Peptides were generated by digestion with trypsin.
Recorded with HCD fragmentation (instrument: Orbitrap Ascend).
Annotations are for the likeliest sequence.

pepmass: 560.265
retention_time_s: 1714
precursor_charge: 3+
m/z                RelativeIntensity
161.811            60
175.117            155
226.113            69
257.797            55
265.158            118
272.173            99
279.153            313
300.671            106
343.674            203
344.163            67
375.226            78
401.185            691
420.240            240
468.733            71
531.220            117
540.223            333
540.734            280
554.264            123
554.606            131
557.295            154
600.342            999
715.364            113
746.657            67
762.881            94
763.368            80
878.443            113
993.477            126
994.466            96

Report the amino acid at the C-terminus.
Arginine (R).

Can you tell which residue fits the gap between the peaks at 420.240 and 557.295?
Between the peaks lies a gap of 137.055, matching histidine (H), for which the residue mass is 137.059.

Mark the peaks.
{"y1": 175.117, "b2^2+": 279.153, "y5^2+": 300.671, "b3^2+": 343.674, "y3": 375.226, "b4^2+": 401.185, "b1": 420.240, "b6-18^2+": 531.220, "b6^2+": 540.223, "precursor-18^3+": 554.264, "b2": 557.295, "y5": 600.342, "y6": 715.364, "y7": 878.443, "y8": 993.477}

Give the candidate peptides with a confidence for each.
[TMTpro]-DHEDYDPQTVR
Reliability: almost certain, 99%
Close rivals: none found